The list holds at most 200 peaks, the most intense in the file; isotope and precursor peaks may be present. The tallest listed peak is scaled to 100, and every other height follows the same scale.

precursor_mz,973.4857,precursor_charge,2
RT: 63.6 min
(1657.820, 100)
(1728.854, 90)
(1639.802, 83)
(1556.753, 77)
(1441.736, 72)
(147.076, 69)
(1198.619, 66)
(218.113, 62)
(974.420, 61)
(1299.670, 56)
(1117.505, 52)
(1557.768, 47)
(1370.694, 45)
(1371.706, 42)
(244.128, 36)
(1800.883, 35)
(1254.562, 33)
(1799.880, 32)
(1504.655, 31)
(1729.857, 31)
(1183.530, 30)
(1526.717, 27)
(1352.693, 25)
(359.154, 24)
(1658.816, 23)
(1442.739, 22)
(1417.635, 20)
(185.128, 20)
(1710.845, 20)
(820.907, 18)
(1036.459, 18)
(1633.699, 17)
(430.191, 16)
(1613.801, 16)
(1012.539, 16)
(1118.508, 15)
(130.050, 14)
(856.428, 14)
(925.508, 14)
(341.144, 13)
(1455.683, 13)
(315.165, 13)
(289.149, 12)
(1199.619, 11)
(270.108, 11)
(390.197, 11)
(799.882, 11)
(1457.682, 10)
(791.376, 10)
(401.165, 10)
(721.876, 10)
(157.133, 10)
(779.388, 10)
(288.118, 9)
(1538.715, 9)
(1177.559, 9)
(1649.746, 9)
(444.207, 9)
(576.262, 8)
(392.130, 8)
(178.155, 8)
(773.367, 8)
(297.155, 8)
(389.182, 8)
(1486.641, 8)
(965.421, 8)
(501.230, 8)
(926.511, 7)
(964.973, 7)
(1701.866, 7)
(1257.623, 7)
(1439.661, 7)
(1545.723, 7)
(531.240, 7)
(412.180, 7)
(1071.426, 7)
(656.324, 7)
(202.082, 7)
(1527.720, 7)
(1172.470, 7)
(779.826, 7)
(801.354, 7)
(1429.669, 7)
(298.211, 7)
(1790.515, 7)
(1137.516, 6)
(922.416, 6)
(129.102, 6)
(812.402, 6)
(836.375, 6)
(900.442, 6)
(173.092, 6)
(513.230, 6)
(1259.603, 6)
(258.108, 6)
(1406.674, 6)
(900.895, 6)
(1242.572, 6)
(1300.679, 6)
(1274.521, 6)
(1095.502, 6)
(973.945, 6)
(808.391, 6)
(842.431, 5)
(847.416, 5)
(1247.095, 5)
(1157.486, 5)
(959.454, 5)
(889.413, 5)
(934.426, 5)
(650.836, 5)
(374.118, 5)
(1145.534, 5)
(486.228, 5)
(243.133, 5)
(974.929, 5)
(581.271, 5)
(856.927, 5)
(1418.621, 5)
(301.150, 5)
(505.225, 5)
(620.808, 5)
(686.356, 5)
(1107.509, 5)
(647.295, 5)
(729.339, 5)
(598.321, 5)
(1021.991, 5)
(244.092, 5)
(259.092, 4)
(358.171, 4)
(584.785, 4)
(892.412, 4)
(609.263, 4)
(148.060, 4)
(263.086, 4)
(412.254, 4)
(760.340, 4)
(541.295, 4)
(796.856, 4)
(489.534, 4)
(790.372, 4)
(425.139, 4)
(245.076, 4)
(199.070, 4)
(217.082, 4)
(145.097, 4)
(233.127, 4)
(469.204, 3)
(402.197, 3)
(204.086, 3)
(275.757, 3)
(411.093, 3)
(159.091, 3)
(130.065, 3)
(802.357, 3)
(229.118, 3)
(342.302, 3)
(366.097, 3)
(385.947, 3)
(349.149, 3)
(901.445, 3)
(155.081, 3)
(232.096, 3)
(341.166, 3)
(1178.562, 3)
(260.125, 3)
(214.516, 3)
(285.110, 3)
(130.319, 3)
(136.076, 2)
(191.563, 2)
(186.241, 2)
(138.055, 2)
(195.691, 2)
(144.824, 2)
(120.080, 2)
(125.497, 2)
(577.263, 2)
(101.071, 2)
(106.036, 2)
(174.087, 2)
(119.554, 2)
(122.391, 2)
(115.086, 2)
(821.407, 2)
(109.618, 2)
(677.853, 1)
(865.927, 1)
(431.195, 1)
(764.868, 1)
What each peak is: imm. Q at 101.071; y1-17 at 130.050; int. TA-28 at 145.097; y1 at 147.076; int. TA-18 at 155.081; a2 at 157.133; imm. W at 159.091; int. TA at 173.092; b2 at 185.128; int. DT-18 at 199.070; int. DT at 217.082; y2 at 218.113; int. DL at 229.118; int. NE at 244.092; int. TAA at 244.128; int. ED at 245.076; int. AAD at 258.108; int. ADT-18 at 270.108; int. ADT at 288.118; y3 at 289.149; b3 at 298.211; int. TAAD at 359.154; y4 at 390.197; b4 at 412.254; y5 at 505.225; b5 at 541.295; y6 at 576.262; y6+i at 577.263; y7 at 647.295; b6 at 656.324; b15-17^2 at 820.907; b15-17^2+i at 821.407; b17^2 at 900.442; b8 at 925.508; b8+i at 926.511; y9 at 934.426; parent-17^2 at 964.973; b9 at 1012.539; y11 at 1177.559; y11+i at 1178.562; b10 at 1198.619; b10+i at 1199.619; b11 at 1299.670; b11+i at 1300.679; b12-18 at 1352.693; b12 at 1370.694; b12+i at 1371.706; b13 at 1441.736; b13+i at 1442.739; b14 at 1556.753; b14+i at 1557.768; b15-18 at 1639.802; b15 at 1657.820; b15+i at 1658.816; b16-18 at 1710.845; b16 at 1728.854; b16+i at 1729.857; b17 at 1799.880; b17+i at 1800.883
Hits:
1) IALNEDLRSWTAADTAAQ [50%]
2) LALNEDLRSWTAADTAAQ [50%]
These differ only by I and L, which have the same mass.
Neutral mass: 1944.957 Da
Probably mixed in: NSLESYAFNMKATVEDE (2+), giving y1 at 148.060; b2 at 202.082; y2 at 263.086; b3 at 315.165; y3 at 392.130; b4 at 444.207; b5 at 531.240; y7 at 791.376; y8 at 922.416; y9 at 1036.459; b10 at 1157.486; y10 at 1183.530; y11 at 1254.562; y12 at 1417.635; y13 at 1504.655; y14 at 1633.699

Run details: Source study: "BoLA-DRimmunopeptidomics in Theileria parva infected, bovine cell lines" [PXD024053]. The biological material was derived from Bos taurus. Which protease was used? None; the peptides were measured undigested.